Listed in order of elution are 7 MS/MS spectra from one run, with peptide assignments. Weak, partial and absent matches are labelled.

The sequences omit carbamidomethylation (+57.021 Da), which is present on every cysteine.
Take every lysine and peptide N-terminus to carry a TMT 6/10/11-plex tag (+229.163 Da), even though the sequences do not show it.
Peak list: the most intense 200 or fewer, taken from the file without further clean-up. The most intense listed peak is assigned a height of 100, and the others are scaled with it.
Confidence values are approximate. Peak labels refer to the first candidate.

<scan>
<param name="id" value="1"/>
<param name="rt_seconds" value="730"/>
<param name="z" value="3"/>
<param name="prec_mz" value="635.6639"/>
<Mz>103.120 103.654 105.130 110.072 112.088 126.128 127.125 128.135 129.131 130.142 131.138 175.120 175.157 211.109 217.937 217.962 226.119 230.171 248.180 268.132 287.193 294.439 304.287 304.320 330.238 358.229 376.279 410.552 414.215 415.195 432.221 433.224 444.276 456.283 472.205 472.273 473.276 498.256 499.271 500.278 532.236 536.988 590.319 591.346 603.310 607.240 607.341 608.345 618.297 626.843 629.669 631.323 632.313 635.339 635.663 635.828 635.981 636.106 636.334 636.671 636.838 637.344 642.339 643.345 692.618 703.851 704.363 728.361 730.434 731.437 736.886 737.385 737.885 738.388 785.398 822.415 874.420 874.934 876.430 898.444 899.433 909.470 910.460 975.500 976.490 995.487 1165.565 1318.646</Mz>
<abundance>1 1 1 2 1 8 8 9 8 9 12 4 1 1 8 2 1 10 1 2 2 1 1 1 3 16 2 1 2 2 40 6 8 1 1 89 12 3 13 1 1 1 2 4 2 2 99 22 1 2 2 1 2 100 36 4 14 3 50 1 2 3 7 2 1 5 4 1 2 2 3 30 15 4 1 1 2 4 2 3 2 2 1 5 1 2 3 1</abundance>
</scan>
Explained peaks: none
Best candidate: no peptide assigned

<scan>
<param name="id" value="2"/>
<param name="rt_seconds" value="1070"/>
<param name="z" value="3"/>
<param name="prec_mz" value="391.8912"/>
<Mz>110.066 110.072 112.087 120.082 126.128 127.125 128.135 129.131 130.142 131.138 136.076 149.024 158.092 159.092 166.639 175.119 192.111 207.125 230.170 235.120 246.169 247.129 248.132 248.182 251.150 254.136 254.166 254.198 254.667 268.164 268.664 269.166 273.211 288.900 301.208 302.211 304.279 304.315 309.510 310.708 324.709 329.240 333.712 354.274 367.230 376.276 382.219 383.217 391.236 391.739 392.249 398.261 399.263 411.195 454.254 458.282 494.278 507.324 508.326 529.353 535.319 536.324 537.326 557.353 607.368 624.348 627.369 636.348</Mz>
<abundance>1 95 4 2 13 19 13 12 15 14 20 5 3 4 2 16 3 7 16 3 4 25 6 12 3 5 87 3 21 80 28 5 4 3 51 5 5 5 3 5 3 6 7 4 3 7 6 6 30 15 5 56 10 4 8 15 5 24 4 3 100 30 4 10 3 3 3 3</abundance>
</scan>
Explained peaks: 175.119 = y1, 383.217 = y3, 192.111 = y3++, 454.254 = y4, 329.240 = b1, 458.282 = b2, 557.353 = b3, 158.092 = y1-NH3, 529.353 = a3, 110.072 = imm. H, 112.087 = imm. R-NH3, 136.076 = imm. Y, 230.170 = tag ion, 126.128 = reporter, 127.125 = reporter, 128.135 = reporter, 129.131 = reporter, 130.142 = reporter, 131.138 = reporter
Best candidate: VEVYAHAR
Chance of being right: 65%

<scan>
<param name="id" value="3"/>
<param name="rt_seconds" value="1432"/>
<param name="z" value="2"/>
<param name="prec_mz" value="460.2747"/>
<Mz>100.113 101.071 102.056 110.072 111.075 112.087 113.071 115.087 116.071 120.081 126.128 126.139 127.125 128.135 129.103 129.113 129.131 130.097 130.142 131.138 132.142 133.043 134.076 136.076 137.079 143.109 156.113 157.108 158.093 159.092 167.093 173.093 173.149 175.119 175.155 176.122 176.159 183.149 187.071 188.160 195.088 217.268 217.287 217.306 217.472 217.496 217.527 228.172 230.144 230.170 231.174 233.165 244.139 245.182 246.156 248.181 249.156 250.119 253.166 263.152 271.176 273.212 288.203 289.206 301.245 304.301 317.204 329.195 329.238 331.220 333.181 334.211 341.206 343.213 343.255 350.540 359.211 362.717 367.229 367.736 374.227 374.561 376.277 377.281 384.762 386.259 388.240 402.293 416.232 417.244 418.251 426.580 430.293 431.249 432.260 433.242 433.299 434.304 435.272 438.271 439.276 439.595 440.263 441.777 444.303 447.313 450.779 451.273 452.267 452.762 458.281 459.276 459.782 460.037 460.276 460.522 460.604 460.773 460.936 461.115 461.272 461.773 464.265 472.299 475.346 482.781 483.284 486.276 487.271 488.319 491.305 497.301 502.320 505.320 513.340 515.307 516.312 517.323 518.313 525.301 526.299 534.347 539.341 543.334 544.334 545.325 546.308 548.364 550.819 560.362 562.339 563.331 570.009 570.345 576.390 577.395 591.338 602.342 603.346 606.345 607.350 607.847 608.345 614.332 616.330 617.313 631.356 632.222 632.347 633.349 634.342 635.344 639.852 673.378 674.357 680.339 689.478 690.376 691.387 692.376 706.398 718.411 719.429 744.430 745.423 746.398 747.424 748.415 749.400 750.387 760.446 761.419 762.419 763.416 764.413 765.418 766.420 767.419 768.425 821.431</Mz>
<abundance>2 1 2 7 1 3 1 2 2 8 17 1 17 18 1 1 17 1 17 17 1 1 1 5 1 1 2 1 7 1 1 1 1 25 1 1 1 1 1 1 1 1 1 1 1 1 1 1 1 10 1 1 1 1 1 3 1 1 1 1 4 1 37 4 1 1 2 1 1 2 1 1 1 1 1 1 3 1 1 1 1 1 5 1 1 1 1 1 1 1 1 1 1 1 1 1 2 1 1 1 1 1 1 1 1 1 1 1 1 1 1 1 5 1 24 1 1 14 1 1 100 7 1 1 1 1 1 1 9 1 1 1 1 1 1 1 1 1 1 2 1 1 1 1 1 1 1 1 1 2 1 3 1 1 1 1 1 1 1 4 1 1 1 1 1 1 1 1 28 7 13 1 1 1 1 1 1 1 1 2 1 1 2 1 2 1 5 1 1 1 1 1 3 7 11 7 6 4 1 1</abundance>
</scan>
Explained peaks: none
Best candidate: no reliable match

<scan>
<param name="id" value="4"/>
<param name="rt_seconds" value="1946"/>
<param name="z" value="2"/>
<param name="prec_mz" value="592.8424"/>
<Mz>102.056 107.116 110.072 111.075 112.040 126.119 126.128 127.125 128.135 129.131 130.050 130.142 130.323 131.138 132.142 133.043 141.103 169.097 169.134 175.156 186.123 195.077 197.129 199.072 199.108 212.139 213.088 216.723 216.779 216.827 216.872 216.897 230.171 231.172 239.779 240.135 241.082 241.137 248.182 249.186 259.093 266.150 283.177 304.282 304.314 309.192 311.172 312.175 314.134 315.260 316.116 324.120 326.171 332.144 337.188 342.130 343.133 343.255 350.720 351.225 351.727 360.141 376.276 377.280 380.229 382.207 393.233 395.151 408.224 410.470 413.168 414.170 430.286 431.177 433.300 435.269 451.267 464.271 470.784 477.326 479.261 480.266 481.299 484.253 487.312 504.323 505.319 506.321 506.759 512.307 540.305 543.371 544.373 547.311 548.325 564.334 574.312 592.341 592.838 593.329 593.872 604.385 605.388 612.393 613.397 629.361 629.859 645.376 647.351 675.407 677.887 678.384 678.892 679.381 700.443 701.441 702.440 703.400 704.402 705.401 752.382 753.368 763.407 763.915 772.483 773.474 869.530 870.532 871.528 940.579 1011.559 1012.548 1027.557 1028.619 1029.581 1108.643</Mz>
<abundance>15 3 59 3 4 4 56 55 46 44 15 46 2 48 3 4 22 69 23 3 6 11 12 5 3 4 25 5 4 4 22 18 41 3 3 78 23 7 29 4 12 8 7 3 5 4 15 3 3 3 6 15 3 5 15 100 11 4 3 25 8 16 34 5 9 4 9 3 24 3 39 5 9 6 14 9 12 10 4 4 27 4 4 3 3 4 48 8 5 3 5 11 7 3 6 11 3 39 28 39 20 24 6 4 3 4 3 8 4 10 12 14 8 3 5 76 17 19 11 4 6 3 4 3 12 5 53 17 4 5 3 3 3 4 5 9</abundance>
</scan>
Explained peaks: none
Best candidate: unassigned

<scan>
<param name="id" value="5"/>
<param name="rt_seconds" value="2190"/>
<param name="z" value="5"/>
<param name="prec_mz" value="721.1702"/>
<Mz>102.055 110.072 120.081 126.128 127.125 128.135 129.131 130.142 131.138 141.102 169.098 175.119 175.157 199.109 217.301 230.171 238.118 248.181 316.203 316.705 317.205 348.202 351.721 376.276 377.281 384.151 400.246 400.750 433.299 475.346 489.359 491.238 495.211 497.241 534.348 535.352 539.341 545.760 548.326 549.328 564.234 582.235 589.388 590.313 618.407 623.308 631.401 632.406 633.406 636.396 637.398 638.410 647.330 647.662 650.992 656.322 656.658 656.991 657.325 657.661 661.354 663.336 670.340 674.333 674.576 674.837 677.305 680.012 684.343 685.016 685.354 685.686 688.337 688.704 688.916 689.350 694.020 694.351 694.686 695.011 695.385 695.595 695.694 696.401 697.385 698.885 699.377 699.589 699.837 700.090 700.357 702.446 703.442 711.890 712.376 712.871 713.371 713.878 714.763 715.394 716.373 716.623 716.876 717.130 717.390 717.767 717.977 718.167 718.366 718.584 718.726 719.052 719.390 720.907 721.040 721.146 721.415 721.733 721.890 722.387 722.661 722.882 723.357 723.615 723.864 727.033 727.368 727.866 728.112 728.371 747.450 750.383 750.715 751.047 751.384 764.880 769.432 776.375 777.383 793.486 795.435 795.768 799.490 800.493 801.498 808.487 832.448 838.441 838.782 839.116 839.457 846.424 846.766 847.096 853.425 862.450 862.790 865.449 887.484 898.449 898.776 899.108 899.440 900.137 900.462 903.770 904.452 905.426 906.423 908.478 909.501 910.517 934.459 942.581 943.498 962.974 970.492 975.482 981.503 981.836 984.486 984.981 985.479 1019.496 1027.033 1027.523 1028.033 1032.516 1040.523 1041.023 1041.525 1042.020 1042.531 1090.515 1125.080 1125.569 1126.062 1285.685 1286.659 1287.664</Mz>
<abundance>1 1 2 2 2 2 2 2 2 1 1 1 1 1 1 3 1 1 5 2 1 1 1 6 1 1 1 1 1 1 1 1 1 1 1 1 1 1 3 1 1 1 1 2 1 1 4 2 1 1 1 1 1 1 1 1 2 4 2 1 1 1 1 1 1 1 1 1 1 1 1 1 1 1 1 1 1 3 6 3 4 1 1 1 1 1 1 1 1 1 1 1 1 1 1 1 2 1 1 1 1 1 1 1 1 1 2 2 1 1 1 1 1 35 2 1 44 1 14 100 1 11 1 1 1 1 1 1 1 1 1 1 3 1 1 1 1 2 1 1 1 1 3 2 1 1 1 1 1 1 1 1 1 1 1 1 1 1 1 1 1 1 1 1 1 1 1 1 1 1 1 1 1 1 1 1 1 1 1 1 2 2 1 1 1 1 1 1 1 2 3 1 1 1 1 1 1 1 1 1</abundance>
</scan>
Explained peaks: none
Best candidate: no confident match

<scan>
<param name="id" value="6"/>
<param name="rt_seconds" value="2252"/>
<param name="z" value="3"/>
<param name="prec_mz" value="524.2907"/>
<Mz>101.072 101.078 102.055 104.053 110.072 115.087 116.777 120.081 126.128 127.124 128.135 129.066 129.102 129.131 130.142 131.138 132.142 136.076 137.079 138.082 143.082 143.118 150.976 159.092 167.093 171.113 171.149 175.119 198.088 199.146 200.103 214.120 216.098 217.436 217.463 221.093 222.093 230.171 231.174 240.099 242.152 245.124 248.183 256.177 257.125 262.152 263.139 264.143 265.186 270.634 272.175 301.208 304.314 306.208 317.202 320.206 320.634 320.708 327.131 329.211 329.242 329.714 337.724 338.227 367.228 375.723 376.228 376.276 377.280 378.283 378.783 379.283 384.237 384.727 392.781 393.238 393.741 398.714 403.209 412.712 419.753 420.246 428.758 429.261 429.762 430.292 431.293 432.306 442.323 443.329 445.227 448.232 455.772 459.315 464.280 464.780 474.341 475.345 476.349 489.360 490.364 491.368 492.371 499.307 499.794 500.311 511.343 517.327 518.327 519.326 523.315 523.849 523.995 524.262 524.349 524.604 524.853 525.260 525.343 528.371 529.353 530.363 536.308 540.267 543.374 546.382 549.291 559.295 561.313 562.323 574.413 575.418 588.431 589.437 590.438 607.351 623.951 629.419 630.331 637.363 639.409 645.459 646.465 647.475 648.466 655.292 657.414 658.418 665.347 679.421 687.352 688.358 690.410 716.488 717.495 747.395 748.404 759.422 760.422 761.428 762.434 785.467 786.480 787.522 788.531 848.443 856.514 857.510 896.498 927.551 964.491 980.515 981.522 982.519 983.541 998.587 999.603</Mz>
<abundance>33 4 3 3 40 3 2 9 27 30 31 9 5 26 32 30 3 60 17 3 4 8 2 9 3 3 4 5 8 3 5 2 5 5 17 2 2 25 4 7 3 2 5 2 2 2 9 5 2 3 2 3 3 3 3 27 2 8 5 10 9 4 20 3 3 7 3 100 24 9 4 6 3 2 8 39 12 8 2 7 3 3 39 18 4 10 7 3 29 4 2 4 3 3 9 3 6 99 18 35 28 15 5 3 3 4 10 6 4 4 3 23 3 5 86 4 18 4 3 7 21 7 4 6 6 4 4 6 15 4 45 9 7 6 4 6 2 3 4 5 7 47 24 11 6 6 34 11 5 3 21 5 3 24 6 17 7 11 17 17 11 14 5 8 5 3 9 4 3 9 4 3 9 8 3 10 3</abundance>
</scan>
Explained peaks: none
Best candidate: none found
A peptide near this m/z would explain some peaks: VLSQQAAAVVK/3 at m/z 524.67, with 376.276 = y1, 442.323 = b2, 475.345 = y2, 529.353 = b3, 574.413 = y3, 657.414 = b4, 716.488 = y5, 785.467 = b5, 787.522 = y6, 856.514 = b6, 927.551 = b7, 998.587 = b8

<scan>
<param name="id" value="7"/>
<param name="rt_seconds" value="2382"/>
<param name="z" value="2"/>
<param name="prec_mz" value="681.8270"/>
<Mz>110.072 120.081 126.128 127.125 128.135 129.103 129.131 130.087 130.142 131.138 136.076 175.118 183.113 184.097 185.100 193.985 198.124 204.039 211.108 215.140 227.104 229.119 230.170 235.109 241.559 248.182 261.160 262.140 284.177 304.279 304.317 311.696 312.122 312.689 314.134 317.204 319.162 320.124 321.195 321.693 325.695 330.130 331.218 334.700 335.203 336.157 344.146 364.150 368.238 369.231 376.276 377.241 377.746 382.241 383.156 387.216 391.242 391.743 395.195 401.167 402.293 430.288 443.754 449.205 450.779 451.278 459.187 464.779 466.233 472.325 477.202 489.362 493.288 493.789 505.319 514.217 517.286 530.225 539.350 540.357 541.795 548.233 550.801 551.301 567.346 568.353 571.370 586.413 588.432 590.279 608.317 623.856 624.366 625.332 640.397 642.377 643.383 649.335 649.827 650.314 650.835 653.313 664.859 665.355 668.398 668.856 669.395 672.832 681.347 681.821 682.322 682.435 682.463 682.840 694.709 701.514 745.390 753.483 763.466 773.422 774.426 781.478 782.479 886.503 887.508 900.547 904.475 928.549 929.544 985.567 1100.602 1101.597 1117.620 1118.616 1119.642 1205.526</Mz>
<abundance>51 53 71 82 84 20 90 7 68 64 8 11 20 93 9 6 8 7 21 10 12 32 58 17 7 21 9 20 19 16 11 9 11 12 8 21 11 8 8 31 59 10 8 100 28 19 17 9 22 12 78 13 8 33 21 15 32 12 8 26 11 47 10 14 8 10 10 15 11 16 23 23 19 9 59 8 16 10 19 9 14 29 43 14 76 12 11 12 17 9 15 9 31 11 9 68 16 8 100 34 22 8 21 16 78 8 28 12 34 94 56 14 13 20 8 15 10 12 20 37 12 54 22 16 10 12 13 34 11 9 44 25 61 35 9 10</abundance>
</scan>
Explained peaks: none
Best candidate: no peptide assigned

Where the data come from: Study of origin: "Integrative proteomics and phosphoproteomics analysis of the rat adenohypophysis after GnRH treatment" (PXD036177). Species of origin: Rattus norvegicus. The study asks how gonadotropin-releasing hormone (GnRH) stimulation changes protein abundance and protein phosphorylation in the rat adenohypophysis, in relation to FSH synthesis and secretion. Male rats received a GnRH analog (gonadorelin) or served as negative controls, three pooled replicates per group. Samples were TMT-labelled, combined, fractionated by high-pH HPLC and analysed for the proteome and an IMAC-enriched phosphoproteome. Enzymatic digestion was performed using trypsin. For these measurements the instrument was Q Exactive HF and fragmentation was done by HCD.